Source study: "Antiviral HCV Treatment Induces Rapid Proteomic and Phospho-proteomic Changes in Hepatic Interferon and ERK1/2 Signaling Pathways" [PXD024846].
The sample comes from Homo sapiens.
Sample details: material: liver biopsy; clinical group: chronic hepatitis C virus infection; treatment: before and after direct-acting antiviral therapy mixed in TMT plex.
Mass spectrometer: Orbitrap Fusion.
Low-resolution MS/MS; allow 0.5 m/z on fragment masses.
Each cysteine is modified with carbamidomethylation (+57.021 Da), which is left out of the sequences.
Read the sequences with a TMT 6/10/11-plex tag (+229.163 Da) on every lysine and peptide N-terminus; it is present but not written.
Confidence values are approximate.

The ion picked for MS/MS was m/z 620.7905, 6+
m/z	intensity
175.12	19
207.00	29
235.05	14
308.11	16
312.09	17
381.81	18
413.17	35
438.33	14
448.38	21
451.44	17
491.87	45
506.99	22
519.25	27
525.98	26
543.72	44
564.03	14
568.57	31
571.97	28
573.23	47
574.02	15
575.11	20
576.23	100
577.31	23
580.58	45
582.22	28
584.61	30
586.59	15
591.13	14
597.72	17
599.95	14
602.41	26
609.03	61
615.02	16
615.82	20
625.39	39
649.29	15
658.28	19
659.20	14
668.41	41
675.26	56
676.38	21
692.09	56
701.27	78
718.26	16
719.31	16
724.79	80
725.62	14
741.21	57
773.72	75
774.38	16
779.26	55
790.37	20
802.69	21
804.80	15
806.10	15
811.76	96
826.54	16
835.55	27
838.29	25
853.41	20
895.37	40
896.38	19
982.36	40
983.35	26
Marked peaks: 175.12 [y1 +R], 312.09 [y2 +H], 413.17 [y3 +T], 576.23 [y4 +Y], 675.26 [y5 +V], 838.29 [y6 +Y], 895.37 [y7 +G], 448.38 [y7^2], 982.36 [y8 +S], 491.87 [y8^2], 573.23 [y9^2 +Y], 625.39 [b4], 381.81 [b5^2 +H], 438.33 [b6^2 +L], 506.99 [b7^2 +H], 580.58 [b8^2 +F], 853.41 [b12^2], 724.79 [b16^3], 773.72 [b17^3 +M[Oxidation]], 811.76 [b18^3 +N], 658.28 [y5-NH3 or b14^3], 701.27 [b15^3 or y12^2], 577.31 [y4 13C], 676.38 [y5 13C], 896.38 [y7 13C], 983.35 [y8 13C]
Candidate peptides:
1) ALPNHLHFHS[Phospho]LEHEEAM[Oxidation]NAAYSGYVYTHR, probability 95%
Modifications: phosphorylation on S10 and oxidation on M17
Protein match: Amyloid-beta A4 precursor protein-binding family A member 1 (APBA1, Q02410)
Residues: 145-173
Measured neutral mass: 3718.699 Da